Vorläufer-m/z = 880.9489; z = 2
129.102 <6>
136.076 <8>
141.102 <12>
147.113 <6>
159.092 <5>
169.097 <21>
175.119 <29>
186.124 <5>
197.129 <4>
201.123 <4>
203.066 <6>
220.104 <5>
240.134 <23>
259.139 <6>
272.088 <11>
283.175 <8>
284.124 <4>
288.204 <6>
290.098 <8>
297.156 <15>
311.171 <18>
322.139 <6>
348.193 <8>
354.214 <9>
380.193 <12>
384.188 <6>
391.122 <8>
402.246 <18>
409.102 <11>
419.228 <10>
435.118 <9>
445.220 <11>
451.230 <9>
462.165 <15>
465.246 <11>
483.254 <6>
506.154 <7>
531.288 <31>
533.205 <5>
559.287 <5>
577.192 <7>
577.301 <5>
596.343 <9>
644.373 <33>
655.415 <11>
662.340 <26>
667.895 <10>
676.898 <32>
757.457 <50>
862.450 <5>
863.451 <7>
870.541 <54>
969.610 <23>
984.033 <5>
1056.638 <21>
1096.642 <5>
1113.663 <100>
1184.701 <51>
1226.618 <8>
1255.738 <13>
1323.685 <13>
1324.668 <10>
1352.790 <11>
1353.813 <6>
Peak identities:
175.119 → y1
288.204 → y2
402.246 → y3
531.288 → y4
644.373 → y5
757.457 → y6
870.541 → y7
969.610 → y8
1056.638 → y9
1113.663 → y10
1184.701 → y11
1255.738 → y12
1352.790 → y13
676.898 → y13(2+)
409.102 → b4
506.154 → b5
577.192 → b6
1096.642 → y10-17
667.895 → y13-18(2+)
141.102 → PA-28 internal
169.097 → PA internal
240.134 → PAA internal
284.124 → ADP internal
297.156 → PAAG internal
384.188 → PAAGS internal
435.118 → C(+47.98)ADP internal
483.254 → PAAGSV internal
Shortlist:
1. AC(+47.98)ADPAAGSVILLENLR | strong
PTMs: trioxidation on C2 | Elemental formula: C73H125N21O27S | Calculated mass: 1759.8774 Da | Precursor error: +3.3 ppm | Share of listed intensity explained: 66% | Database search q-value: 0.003 | Observed mass: 1759.883 Da | Order not fixed by the main ion series: A1-D4

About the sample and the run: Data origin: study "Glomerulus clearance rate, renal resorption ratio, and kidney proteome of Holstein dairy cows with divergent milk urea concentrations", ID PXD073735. Organism of origin: Bos taurus. Sample conditions: strain: German Holstein; material: kidney cortex and medulla; medium: total mixed ration, 15% crude protein. Proteins were digested with trypsin. Note that the instrument was Q Exactive HF.